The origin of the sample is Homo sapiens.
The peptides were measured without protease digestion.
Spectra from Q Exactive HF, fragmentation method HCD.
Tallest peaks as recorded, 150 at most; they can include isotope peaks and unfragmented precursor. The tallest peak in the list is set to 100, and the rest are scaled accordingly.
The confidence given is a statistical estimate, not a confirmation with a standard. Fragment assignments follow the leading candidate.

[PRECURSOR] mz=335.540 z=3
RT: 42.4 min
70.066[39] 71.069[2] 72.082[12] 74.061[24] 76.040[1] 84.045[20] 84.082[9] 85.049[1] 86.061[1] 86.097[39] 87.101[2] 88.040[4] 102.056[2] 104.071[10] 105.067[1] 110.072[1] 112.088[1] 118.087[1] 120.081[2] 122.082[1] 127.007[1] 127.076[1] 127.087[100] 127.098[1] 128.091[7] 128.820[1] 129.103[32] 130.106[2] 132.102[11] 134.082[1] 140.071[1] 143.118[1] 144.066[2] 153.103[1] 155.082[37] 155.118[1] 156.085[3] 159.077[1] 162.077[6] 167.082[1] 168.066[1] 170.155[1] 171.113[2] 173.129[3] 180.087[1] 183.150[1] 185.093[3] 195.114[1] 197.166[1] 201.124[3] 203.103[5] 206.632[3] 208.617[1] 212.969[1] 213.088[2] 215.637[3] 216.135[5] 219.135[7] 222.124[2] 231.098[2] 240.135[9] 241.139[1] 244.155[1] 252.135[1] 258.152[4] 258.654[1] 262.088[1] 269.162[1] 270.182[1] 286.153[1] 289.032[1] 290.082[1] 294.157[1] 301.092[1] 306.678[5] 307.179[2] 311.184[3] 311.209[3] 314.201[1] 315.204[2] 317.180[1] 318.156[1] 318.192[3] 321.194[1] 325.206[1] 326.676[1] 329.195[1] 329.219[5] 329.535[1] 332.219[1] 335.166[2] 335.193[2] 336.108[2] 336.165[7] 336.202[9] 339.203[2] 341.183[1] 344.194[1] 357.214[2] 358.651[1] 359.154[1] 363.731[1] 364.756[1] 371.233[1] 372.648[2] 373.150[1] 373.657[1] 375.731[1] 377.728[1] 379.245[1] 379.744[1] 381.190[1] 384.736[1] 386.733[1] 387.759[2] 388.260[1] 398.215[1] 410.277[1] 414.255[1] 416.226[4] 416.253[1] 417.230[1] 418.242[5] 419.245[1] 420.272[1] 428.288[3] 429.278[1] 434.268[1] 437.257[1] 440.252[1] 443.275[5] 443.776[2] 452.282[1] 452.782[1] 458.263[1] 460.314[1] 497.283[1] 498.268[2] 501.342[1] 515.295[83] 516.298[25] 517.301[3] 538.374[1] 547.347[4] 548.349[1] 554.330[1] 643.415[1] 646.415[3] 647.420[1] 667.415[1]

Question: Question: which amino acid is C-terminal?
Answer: Leucine or isoleucine, written L/I.

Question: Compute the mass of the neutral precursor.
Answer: From (m/z − 1.00728) × 3 we get 1003.598 Da.

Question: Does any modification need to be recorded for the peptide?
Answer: None to report.

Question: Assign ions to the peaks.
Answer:
72.082: imm(V)
74.061: a1
84.045: imm(E-H2O)
84.082: imm(K-NH3)
85.049: imm(E-H2O) 13C
86.097: imm(L/I)
87.101: imm(L/I) 13C
102.056: imm(E)
132.102: y1
201.124: y2-H2O
203.103: a2
213.088: b2-H2O
219.135: y2
231.098: b2
311.209: int. SKI-H2O
315.204: int. KVS
329.219: int. SKI
329.535: p-H2O^3
332.219: y3
339.203: int. EKV-H2O
341.183: b3-H2O
357.214: int. EKV
379.245: y7-NH3^2
379.744: y7-NH3^2 13C
384.736: b7-H2O^2
387.759: y7^2
388.260: y7^2 13C
416.253: int. SKIS
428.288: int. VSKI
437.257: b8^2
440.252: b4-H2O
443.275: y8-H2O^2
443.776: y8-H2O^2 13C
452.282: y8^2
452.782: y8^2 13C
458.263: b4
460.314: y4
547.347: y5
548.349: y5 13C
646.415: y6
647.420: y6 13C

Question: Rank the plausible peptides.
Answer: TEKVSKISL [very strong, 99%]

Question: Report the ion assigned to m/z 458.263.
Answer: What appears at m/z 458.263 is b4, namely the first 4 residues (TEKV), charge 1+.